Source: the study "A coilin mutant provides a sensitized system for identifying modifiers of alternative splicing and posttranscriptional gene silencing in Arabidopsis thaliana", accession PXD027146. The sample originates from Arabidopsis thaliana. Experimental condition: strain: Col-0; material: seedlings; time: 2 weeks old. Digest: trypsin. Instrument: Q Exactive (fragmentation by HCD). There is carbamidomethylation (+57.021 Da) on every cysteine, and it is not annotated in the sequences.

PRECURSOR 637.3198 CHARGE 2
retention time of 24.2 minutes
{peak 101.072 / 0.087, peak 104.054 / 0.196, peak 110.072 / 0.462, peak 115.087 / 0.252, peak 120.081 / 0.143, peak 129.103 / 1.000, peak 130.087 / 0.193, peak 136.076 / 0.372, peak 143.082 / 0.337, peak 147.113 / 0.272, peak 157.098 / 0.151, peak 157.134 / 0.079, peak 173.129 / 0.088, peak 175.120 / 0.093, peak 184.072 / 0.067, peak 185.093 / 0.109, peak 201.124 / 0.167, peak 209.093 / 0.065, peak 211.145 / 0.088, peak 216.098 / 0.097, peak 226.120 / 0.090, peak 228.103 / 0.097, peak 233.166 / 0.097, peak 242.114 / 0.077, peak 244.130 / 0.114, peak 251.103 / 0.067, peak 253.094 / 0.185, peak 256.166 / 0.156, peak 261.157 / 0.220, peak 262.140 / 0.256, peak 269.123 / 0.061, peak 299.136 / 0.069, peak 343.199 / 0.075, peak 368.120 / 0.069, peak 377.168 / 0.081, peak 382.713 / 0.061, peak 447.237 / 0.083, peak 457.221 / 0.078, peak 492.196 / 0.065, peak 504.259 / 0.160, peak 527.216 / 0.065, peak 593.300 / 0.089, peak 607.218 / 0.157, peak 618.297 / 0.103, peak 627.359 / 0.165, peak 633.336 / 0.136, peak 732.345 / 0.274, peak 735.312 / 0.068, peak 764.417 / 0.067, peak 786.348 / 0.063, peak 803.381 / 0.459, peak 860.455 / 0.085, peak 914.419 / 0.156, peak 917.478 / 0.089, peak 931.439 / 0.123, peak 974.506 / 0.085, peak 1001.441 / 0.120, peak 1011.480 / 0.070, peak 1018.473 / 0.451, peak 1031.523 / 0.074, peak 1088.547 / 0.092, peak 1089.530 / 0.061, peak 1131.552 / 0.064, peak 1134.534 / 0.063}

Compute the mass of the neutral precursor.
Taking the proton mass 1.00728 off the m/z and then multiplying by 2 gives 1272.625 Da.

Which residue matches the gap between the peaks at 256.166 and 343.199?
Observed 87.033, residue mass 87.032, matched to serine (S).

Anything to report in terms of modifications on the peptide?
No, none.

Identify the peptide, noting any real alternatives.
AALSQANNGWNK (confidence 99%)

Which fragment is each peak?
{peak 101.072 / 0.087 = immonium Q, peak 104.054 / 0.196 = ?, peak 110.072 / 0.462 = ?, peak 115.087 / 0.252 = a2, peak 120.081 / 0.143 = ?, peak 129.103 / 1.000 = y1-H2O, peak 130.087 / 0.193 = y1-NH3, peak 136.076 / 0.372 = ?, peak 143.082 / 0.337 = b2, peak 147.113 / 0.272 = y1, peak 157.098 / 0.151 = ?, peak 157.134 / 0.079 = ?, peak 173.129 / 0.088 = ?, peak 175.120 / 0.093 = ?, peak 184.072 / 0.067 = ?, peak 185.093 / 0.109 = ?, peak 201.124 / 0.167 = ?, peak 209.093 / 0.065 = ?, peak 211.145 / 0.088 = ?, peak 216.098 / 0.097 = ?, peak 226.120 / 0.090 = ?, peak 228.103 / 0.097 = ?, peak 233.166 / 0.097 = ?, peak 242.114 / 0.077 = ?, peak 244.130 / 0.114 = y2-NH3, peak 251.103 / 0.067 = ?, peak 253.094 / 0.185 = ?, peak 256.166 / 0.156 = b3, peak 261.157 / 0.220 = y2, peak 262.140 / 0.256 = ?, peak 269.123 / 0.061 = ?, peak 299.136 / 0.069 = ?, peak 343.199 / 0.075 = b4, peak 368.120 / 0.069 = ?, peak 377.168 / 0.081 = ?, peak 382.713 / 0.061 = ?, peak 447.237 / 0.083 = y3, peak 457.221 / 0.078 = ?, peak 492.196 / 0.065 = ?, peak 504.259 / 0.160 = y4, peak 527.216 / 0.065 = ?, peak 593.300 / 0.089 = ?, peak 607.218 / 0.157 = ?, peak 618.297 / 0.103 = y5, peak 627.359 / 0.165 = ?, peak 633.336 / 0.136 = ?, peak 732.345 / 0.274 = y6, peak 735.312 / 0.068 = ?, peak 764.417 / 0.067 = ?, peak 786.348 / 0.063 = y7-NH3, peak 803.381 / 0.459 = y7, peak 860.455 / 0.085 = ?, peak 914.419 / 0.156 = y8-NH3, peak 917.478 / 0.089 = ?, peak 931.439 / 0.123 = y8, peak 974.506 / 0.085 = ?, peak 1001.441 / 0.120 = y9-NH3, peak 1011.480 / 0.070 = ?, peak 1018.473 / 0.451 = y9, peak 1031.523 / 0.074 = ?, peak 1088.547 / 0.092 = ?, peak 1089.530 / 0.061 = ?, peak 1131.552 / 0.064 = y10, peak 1134.534 / 0.063 = ?}

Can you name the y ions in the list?
y1, y2, y3, y4, y5, y6, y7, y8, y9 and y10.